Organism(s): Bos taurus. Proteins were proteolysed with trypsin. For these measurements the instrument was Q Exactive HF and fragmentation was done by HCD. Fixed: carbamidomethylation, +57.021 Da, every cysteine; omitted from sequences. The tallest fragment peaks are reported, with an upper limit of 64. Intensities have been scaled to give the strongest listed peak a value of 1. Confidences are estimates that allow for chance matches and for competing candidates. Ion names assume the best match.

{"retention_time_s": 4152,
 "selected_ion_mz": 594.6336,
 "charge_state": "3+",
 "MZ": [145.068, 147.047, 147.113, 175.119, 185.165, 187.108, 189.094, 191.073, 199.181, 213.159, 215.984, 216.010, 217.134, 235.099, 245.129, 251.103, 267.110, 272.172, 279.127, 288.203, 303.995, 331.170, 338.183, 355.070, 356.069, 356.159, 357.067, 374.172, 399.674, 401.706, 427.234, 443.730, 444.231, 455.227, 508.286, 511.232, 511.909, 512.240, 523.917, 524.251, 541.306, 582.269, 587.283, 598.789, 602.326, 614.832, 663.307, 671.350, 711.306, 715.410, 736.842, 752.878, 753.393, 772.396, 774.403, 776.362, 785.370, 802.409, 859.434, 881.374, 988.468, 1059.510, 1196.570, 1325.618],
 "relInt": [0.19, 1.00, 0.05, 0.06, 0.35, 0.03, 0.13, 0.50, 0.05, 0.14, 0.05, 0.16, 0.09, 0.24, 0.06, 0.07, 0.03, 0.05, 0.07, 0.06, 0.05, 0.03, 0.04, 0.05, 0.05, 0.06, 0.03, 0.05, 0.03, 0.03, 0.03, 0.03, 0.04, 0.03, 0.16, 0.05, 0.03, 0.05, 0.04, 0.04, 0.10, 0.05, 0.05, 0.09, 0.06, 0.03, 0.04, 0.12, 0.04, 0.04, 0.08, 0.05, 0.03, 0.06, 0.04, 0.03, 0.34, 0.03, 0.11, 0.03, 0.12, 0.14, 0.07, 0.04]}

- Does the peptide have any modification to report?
  Nope.

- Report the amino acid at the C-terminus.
  The residue is arginine (R).

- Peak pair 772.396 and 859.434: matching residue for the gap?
  The peaks are 87.038 apart, matching serine (S) with residue mass 87.032.

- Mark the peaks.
  175.12 is y1+ | 185.17 is a2+ | 213.16 is b2+ | 338.18 is y2+ | 356.16 is int(PFE-H2O) | 374.17 is int(PFE) | 508.29 is y4+ | 511.23 is int(PFEH) | 523.92 is y13+++ | 524.25 is y13+++ iso1 | 582.27 is int(PFEHA) | 598.79 is y10++ | 663.31 is y11++ | 671.35 is y5+ | 711.31 is int(PFEHAE) | 736.84 is y12++ | 772.40 is y6+ | 776.36 is y13-H2O++ | 785.37 is y13++ | 859.43 is y7+ | 988.47 is y8+ | 1059.51 is y9+ | 1196.57 is y10+ | 1325.62 is y11+

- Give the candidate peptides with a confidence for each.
  LVPFEHAESTYGLYR
Certainty: firm